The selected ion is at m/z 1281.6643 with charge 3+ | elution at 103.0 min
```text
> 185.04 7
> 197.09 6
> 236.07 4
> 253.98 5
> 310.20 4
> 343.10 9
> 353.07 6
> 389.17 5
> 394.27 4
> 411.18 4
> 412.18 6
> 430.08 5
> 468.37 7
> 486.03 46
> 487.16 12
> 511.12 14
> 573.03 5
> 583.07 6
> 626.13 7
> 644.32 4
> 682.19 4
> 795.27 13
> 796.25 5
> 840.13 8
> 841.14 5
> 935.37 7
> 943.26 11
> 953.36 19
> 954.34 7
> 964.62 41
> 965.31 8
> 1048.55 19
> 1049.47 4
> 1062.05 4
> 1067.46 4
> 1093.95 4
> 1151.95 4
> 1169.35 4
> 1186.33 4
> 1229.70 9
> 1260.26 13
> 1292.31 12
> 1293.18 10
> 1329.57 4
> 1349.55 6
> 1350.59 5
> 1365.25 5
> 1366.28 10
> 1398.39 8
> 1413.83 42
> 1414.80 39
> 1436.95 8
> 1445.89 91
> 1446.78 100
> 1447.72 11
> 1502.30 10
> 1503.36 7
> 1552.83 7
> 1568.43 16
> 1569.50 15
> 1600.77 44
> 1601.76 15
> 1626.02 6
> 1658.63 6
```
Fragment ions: 353.07 (y7++) | 1329.57 (y12) | 1600.77 (y14) | 1292.31 (y23++) | 1445.89 (y26++) | 964.62 (y26+++) | 1502.30 (y27++) | 343.10 (b4) | 430.08 (b5) | 644.32 (b7) | 840.13 (b9) | 953.36 (b10) | 412.18 (b5-H2O) | 511.12 (b6-H2O) | 626.13 (b7-H2O) | 935.37 (b10-H2O) | 1048.55 (y19++ or b21++) | 841.14 (b9 iso1) | 954.34 (b10 iso1) | 1601.76 (y14 iso1)
Likeliest peptide: ASPSSVDPVIPPIPM(ox)NEPPPGFRDILLREGPEGFAK
Conf.: good
Other possibilities: none
Molecular formula: C174H272N44O52S; Monoisotopic mass: 3841.9713 Da; Source protein: Pyruvate carboxylase (pc.L, A0A974D4L2); Protein's organism: Xenopus laevis; Residues whose order the peaks leave open: A1-S4, V6-D7, P8-V9, P11-I13, P14-F22, R23-D24, I25-E29, G30-K36

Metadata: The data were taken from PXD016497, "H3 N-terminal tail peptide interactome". The analysed material came from Xenopus laevis. Sample details: material: egg extract; extract: biotinylated H3.3 N-terminal tail peptide pull-down, streptavidin beads. The peptides result from digestion with trypsin. How were the spectra acquired? On Orbitrap Fusion, using HCD. The fragment scans are low resolution (about ±0.5 m/z).